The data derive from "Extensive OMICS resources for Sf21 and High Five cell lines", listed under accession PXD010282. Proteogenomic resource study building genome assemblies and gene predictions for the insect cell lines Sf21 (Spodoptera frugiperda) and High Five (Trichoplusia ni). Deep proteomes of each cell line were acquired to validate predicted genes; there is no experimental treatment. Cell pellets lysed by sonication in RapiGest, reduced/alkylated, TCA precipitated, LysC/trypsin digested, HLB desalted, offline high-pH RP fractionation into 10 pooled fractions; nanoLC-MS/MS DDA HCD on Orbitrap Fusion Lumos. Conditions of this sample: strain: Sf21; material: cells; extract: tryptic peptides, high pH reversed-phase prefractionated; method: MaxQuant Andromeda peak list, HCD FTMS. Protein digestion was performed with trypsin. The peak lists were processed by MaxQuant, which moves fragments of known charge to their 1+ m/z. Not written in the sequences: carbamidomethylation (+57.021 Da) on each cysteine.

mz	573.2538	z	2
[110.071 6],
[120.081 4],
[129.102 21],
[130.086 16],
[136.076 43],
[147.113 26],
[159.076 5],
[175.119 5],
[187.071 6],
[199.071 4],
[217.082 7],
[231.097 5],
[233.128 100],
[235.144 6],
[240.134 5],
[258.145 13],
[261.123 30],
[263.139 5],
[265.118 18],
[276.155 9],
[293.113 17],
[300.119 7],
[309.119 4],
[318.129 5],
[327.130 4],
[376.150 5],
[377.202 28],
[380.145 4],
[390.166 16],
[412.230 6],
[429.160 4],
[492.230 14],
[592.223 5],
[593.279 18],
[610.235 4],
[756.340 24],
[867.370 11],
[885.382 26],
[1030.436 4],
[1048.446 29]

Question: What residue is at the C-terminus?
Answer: K = lysine.

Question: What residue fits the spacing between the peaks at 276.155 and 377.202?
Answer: Taking the difference yields 101.047, in agreement with threonine (T), residue mass 101.048.

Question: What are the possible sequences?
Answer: PYEYTDTEK
Chance of being right: 0.99

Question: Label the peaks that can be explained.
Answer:
y1 147.113
y2 276.155
y3 377.202
y4 492.230
y5 593.279
y6 756.340
y7 885.382
y8 1048.446
b2 261.123
b3 390.166
y1-H2O 129.102
y1-NH3 130.086
y2-H2O 258.145
y7-H2O 867.370
y8-H2O 1030.436
a2 233.128
int. TD-H2O 199.071
int. TD 217.082
int. TE 231.097
int. YT 265.118
int. YE 293.113
int. TDT-H2O 300.119
int. TDT 318.129
int. YTD 380.145
Y immonium 136.076

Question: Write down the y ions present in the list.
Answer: y1, y2, y3, y4, y5, y6, y7 and y8.

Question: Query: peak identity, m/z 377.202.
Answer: The peak at m/z 377.202 is y3: the last 3 residues (TEK), charge 1+.

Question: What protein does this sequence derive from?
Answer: Protein 4.1 homolog isoform X1 (LOC118277426, A0A9R0DGM8, Spodoptera frugiperda), residues 557 to 565; the same sequence is also encoded elsewhere (other genes: 2).

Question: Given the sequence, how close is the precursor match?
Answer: A theoretical m/z of 573.2535 puts the error at +0.5 ppm.